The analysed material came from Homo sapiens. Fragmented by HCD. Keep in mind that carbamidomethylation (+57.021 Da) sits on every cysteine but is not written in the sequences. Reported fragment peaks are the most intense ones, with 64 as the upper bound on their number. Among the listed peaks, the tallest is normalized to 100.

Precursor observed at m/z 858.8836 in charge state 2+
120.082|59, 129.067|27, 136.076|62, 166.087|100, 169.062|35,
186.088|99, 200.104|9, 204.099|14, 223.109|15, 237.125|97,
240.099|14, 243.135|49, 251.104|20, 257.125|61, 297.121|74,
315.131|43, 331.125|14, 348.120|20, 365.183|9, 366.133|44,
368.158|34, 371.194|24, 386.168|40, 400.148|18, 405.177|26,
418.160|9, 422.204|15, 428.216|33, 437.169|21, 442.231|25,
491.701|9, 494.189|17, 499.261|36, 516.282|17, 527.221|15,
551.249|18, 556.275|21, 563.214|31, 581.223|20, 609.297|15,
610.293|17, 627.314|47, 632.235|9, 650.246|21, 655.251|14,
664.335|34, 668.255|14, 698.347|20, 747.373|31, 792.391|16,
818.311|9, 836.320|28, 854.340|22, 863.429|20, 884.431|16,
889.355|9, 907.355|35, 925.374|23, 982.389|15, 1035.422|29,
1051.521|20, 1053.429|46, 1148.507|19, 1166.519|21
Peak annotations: y1 +F 166.087 | y2 +A 237.125 | y3 +Q 365.183 | y4 +G 422.204 | y5 +E 551.249 | y6 +L 664.335 | y8 +GA 792.391 | y9 +A 863.429 | b2 +YS 251.104 | b3 +D 366.133 | b4 +A 437.169 | b5 +G 494.189 | b6 +S 581.223 | b7 +S 668.255 | b8 +W 854.340 | b9 +A 925.374 | b10 +G 982.389 | b11 +A 1053.429 | b12 +L 1166.519 | y4-NH3 405.177 | b3-H2O 348.120 | b6-H2O 563.214 | b7-H2O 650.246 | b8-H2O 836.320 | b9-H2O 907.355 | b11-H2O 1035.422 | b12-H2O 1148.507 | a2 223.109 | int(AG) 129.067 | int(GQ) 186.088 | int(QA) 200.104 | int(LE) 243.135 | int(GQA) 257.125 | int(EGQ-H2O) 297.121 | int(EGQ) 315.131 | int(SDAG) 331.125 | int(GALE) 371.194 | int(EGQA) 386.168 | int(LEGQ) 428.216 | imm(F) 120.082 | imm(Y) 136.076
Peptide: YSDAGSSWAGALEGQAF (0.99)
Modified residues: none
Formula: C76H105N19O27
Monoisotopic mass: 1715.7427 Da
Intensity explained: 75%
Cleavages seen: 15 of 16
Protein's organism: Homo sapiens